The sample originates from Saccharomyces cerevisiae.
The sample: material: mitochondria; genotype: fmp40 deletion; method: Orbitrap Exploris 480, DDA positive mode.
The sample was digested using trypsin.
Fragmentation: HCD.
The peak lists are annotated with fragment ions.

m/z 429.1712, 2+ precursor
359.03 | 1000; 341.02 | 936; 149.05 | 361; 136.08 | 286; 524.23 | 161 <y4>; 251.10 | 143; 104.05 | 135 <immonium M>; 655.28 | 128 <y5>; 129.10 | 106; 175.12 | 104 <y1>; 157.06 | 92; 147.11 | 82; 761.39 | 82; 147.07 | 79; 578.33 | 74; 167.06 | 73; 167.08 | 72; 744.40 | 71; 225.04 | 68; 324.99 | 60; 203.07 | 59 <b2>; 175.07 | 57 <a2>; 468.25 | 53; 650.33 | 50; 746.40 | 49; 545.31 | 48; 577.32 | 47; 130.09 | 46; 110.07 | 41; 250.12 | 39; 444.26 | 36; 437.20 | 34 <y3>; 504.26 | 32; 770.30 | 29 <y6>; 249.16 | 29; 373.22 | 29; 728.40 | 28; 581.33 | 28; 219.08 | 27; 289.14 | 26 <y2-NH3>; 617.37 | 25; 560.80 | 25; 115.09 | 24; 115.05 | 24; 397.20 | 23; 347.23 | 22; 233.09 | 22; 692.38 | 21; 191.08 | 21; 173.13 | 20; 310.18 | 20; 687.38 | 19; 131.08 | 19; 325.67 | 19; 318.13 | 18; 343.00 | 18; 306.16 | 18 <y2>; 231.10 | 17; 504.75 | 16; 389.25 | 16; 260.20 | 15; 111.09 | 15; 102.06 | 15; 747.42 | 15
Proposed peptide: SDMSMMR, probability 0.90
PTMs: none
Monoisotopic mass: 856.3241 Da
Matched intensity: 14%
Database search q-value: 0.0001
Protein: Cytochrome b-c1 complex subunit 1, mitochondrial (COR1, P07256)
Position in protein: 450-456
Observed mass: 856.328 Da
Order taken from the database: none